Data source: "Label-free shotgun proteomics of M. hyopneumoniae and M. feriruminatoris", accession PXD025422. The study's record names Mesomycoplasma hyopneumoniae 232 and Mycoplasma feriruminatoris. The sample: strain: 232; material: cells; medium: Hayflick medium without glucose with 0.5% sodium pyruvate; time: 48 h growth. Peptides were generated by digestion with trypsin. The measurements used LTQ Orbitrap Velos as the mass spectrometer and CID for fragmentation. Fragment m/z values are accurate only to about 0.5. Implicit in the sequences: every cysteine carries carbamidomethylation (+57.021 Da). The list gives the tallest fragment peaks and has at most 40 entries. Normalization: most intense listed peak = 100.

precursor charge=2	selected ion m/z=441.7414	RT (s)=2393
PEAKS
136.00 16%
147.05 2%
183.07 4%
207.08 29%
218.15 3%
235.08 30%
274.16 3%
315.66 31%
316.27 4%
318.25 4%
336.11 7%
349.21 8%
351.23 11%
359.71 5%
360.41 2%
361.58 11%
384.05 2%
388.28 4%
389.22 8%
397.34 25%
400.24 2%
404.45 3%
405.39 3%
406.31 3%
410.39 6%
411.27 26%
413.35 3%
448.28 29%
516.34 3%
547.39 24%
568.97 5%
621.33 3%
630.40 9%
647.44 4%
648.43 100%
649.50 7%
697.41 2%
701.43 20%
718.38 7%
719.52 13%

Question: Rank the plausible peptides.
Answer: YATVVMAK
Chance of being right: 0.99
Lower-ranked matches: n/a

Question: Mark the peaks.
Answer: 147.05 -> y1, 207.08 -> a2, 218.15 -> y2, 235.08 -> b2, 274.16 -> y5^2+, 315.66 -> y6-H2O^2+, 318.25 -> b3-H2O, 336.11 -> b3, 349.21 -> y3, 351.23 -> y7-H2O^2+, 360.41 -> y7^2+, 448.28 -> y4, 516.34 -> b5-H2O, 547.39 -> y5, 630.40 -> y6-H2O, 647.44 -> b6-H2O, 648.43 -> y6, 649.50 -> y6 isotope, 701.43 -> y7-H2O, 718.38 -> b7-H2O, 719.52 -> y7

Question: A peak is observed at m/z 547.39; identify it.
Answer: Ion y5 is the peak at m/z 547.39: the last 5 residues (VVMAK), charge 1+.

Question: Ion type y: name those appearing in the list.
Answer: y1, y2, y3, y4, y5, y6 and y7.